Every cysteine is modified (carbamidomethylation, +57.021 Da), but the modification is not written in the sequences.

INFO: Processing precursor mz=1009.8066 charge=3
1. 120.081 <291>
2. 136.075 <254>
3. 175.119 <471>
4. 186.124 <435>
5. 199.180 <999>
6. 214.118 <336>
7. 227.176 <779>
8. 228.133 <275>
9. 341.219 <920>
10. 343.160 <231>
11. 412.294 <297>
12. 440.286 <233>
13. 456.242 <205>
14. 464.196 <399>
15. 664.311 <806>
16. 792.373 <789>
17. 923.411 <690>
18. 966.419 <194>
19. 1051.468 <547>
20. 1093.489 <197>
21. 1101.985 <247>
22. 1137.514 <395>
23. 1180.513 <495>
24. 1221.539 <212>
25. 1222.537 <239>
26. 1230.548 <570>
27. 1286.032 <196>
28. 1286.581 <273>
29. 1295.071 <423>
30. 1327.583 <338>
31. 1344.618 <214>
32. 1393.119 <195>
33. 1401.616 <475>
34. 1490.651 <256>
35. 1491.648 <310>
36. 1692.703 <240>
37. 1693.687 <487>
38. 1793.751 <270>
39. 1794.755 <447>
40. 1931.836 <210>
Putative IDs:
  LLNVEWAAISHTSDYFEQMQSLCER: high, 99%
Modified residues: only the fixed ones; Formula: C132H199N35O43S2; Precursor error: +2.6 ppm; Share of listed intensity explained: 71%; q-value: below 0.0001; Protein: glutamate--tRNA ligase (TGME49_263870, S8F214); Organism: Toxoplasma gondii; Neutral mass: 3026.398 Da; Residues the ladder does not order: E5-H11, S13-D14, S21-L22, C23-E24
Interpreted peaks: 120.08 = F immonium; 136.08 = Y immonium; 175.12 = y1; 186.12 = NV-CO internal; 199.18 = a2; 214.12 = NV internal; 227.18 = b2; 228.13 = LN internal; 341.22 = b3; 343.16 = NVE internal; 412.29 = a4; 440.29 = b4; 464.20 = y3; 664.31 = y5; 792.37 = y6; 923.41 = y7; 1051.47 = y8; 1180.51 = y9; 1221.54 = y20-NH3 2+; 1327.58 = y10; 1490.65 = y11; 1491.65 = y11 13C; 1692.70 = y13; 1793.75 = y14; 1794.76 = y14 13C

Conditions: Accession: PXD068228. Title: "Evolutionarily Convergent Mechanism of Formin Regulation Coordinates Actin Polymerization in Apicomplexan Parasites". The sample was prepared from Toxoplasma gondii ME49. Proteins were subjected to digestion with trypsin. The instrument used was Orbitrap Eclipse.